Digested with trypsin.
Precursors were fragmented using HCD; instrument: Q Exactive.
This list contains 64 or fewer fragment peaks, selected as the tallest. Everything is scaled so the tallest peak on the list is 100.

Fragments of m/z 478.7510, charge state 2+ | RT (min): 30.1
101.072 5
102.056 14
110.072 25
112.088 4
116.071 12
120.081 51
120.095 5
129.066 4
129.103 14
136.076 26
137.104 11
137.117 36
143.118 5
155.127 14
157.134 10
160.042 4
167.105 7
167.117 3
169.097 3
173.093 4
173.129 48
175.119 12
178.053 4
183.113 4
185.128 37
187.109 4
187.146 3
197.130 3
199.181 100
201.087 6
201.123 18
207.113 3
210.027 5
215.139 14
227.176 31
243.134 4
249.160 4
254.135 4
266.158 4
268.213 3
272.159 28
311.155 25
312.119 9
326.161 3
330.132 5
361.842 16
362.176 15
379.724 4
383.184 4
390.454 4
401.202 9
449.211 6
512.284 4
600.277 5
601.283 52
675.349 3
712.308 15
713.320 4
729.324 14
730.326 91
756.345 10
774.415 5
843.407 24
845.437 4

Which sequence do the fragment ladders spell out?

The precursor, m/z 478.7510 with charge state 2+, has neutral mass 955.487 Da.

y series, read from the C-terminus, beginning at water plus a proton (19.018):
y1 185.128: +166.110 = R(+10.01)
y2 272.159: +87.031 = S
y3 401.202: +129.043 = E
y5 601.283: +200.081 = a gap that may be A + E (this step gives no order)
y6 730.326: +129.043 = E
y7 843.407: +113.081 = L/I
Subtracting the last y ion from MH+: 113.09 = L/I

These singly charged ions give only part of the sequence: LLE(200.081 Da)ESR[Label:13C(6)15N(4)]. Mass does not tell L from I, so L stands for either.

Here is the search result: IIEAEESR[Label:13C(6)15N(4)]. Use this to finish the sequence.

200.081 = AE (calculated 200.080)
Calculated mass 955.485 Da; observed 955.487 Da.

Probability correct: 0.99
Matched peaks:
| m/z | ion |
|---|---|
| 102.06 | E immonium |
| 167.12 | y1-H2O |
| 173.09 | internal EA-CO |
| 185.13 | y1 |
| 199.18 | a2 |
| 201.09 | internal EA |
| 215.14 | internal IE-CO |
| 227.18 | b2 |
| 243.13 | internal IE |
| 272.16 | y2 |
| 312.12 | internal EAE-H2O |
| 330.13 | internal EAE |
| 401.20 | y3 |
| 601.28 | y5 |
| 712.31 | y6-H2O |
| 730.33 | y6 |
| 843.41 | y7 |